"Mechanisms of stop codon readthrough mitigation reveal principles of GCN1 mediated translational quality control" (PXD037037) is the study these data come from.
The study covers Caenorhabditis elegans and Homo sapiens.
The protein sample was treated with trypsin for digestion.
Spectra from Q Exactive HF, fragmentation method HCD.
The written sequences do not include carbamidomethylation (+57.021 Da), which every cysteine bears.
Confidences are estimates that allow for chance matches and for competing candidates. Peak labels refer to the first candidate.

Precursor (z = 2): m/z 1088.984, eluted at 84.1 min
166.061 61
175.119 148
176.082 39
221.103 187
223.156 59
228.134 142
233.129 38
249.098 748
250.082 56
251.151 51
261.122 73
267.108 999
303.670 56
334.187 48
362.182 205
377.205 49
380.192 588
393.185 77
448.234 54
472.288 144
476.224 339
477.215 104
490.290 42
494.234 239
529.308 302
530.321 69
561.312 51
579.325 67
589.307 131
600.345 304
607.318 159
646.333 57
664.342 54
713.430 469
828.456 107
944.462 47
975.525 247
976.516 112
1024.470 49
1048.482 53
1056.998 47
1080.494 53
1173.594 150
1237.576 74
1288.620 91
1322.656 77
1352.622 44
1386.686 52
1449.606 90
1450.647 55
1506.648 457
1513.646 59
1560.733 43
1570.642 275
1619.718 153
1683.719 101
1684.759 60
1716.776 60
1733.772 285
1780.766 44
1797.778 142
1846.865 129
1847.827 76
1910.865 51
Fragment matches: -
Ranked matches: unknown
Neutral mass: 2175.953 Da